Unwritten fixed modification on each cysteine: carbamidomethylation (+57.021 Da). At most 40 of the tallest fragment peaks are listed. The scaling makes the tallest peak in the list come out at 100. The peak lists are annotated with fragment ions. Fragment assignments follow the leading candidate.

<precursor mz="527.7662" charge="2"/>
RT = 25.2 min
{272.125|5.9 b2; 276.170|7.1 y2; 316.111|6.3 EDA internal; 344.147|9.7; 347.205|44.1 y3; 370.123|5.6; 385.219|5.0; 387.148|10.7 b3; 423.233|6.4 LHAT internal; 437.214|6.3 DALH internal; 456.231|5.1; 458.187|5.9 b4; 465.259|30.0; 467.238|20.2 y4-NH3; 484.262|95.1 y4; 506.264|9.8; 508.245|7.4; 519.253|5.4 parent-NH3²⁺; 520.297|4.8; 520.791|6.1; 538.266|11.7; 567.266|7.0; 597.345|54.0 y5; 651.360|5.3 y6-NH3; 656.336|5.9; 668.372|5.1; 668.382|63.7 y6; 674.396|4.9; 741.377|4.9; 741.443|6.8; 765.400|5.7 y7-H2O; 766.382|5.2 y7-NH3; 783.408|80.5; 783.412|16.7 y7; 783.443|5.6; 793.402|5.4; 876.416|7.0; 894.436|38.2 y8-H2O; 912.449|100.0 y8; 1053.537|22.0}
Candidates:
  (carb)-VEDALHATR (probable, 85%)
Chemical formula: C43H71N15O16; Precursor mass error: -2.3 ppm; Bond coverage: 7 of 8; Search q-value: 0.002; Species: Escherichia coli; Order not shown by the fragments: T8-R9

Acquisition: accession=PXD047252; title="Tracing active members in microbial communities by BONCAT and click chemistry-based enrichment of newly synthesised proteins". Species in the dataset: Saccharomyces cerevisiae and Escherichia coli str. K-12 substr. W3110. Sample conditions: extract: newly synthesised protein eluate (amino acid-blocked streptavidin beads). Proteins were subjected to digestion with trypsin. Instrument = Bruker Daltonics timsTOF series.